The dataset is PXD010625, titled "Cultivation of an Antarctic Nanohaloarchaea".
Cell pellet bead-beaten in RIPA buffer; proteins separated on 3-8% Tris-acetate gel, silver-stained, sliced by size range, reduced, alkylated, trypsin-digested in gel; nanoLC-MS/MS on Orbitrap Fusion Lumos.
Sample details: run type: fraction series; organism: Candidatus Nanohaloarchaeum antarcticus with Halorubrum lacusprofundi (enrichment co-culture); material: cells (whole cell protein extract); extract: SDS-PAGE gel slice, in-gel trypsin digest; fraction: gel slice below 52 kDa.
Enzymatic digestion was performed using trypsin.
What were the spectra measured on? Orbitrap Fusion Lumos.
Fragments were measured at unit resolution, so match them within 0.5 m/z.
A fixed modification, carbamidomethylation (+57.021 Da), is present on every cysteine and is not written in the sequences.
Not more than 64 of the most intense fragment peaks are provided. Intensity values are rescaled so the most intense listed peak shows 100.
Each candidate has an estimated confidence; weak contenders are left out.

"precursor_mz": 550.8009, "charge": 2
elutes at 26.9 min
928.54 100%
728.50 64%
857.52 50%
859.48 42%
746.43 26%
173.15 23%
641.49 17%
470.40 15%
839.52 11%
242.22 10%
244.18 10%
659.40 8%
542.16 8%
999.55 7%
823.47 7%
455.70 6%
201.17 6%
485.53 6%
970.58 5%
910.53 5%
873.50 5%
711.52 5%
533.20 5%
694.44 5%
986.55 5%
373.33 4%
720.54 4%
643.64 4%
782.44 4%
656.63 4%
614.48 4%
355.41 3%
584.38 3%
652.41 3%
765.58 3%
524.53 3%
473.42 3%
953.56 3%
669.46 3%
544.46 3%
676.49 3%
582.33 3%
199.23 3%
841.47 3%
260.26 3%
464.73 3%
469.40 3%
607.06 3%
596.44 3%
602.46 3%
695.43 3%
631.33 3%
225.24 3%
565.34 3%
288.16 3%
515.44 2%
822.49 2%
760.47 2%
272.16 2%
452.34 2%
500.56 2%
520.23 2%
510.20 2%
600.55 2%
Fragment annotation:
260.26 → y(2)+
470.40 → y(4)+
584.38 → y(5)+
641.49 → y(6)+
728.50 → y(7)+
857.52 → y(8)+
928.54 → y(9)+
999.55 → y(10)+
173.15 → b(2)+
244.18 → b(3)+
631.33 → b(7)+
841.47 → b(9)+
242.22 → y(2)-H2O+
452.34 → y(4)-H2O+
839.52 → y(8)-H2O+
910.53 → y(9)-H2O+
823.47 → b(9)-H2O+
Possible peptides: {"TAAESGNPLLK": "very high, 99%"}
Precursor error: -0.1 ppm
Explained intensity: 59%
Bond coverage: 8 of 10
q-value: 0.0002
Measured neutral mass: 1099.587 Da